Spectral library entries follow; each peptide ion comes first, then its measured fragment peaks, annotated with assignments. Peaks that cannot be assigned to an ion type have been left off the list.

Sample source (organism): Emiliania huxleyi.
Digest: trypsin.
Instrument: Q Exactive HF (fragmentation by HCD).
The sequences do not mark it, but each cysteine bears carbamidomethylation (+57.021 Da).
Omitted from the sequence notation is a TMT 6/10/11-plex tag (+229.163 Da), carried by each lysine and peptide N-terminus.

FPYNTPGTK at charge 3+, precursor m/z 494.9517
- 120.081(6%) (F immonium)
- 136.076(11%) (Y immonium)
- 230.170(100%) (tag ion)
- 258.671(2%) (y3-18^2+)
- 307.197(7%) (y4-18^2+)
- 316.203(4%) (y4^2+)
- 349.244(11%) (a1)
- 376.276(30%) (y1)
- 377.239(44%) (b1)
- 459.313(2%) (y2-18)
- 474.292(5%) (b2)
- 477.324(10%) (y2)
- 516.335(7%) (y3-18)
- 534.345(18%) (y3)
- 609.359(4%) (a3)
- 631.398(11%) (y4)
- 637.355(8%) (b3)
- 751.397(4%) (b4)
How sure: 0.99

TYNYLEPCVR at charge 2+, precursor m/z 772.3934
- 102.055(3%) (E immonium)
- 136.076(14%) (Y immonium)
- 158.093(8%) (y1-17)
- 175.119(32%) (y1)
- 230.170(100%) (tag ion)
- 257.161(3%) (y2-17)
- 274.188(7%) (y2)
- 303.223(15%) (a1)
- 331.218(24%) (b1)
- 357.159(8%) (int. PCV)
- 417.192(3%) (y3-17)
- 466.287(6%) (a2)
- 494.281(7%) (b2)
- 514.245(13%) (y4-17)
- 531.271(50%) (y4)
- 580.330(6%) (a3)
- 608.324(24%) (b3)
- 856.477(3%) (a5)
- 884.471(11%) (b5)
- 936.461(4%) (y7)
- 985.525(4%) (a6)
- 1013.515(14%) (b6)
- 1050.505(3%) (y8)
How sure: 0.99

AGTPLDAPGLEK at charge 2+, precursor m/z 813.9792
- 155.082(2%) (int. PG)
- 169.097(2%) (int. AP)
- 183.149(4%) (int. PL-28)
- 211.144(1%) (int. PL)
- 230.170(100%) (tag ion)
- 268.166(3%) (int. PGL)
- 273.213(15%) (a1)
- 301.208(20%) (b1)
- 326.171(4%) (int. PLD)
- 330.234(3%) (a2)
- 358.229(19%) (b2)
- 376.276(29%) (y1)
- 397.208(4%) (int. PLDA)
- 431.282(18%) (a3)
- 441.266(2%) (b3-18)
- 459.277(21%) (b3)
- 487.309(3%) (y2-18)
- 505.319(7%) (y2)
- 618.402(3%) (y3)
- 641.418(3%) (a5)
- 669.414(2%) (b5)
- 675.425(4%) (y4)
- 766.432(2%) (b6-18)
- 772.477(15%) (y5)
- 784.440(18%) (b6)
- 843.514(14%) (y6)
- 855.477(3%) (b7)
- 958.538(2%) (y7)
- 1168.676(3%) (y9)
How sure: 0.99

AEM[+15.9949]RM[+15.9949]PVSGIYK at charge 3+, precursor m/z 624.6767
- 136.076(41%) (Y immonium)
- 230.170(100%) (tag ion)
- 273.213(13%) (a1)
- 301.207(18%) (b1)
- 367.197(5%) (b4^2+)
- 376.276(42%) (y1)
- 402.255(14%) (a2)
- 430.250(21%) (b2)
- 513.287(5%) (b3-64)
- 539.340(26%) (y2)
- 603.345(8%) (precursor-64^3+)
- 652.424(4%) (y3)
- 709.445(7%) (y4)
- 796.478(12%) (y5)
- 992.598(7%) (y7)
How sure: 0.99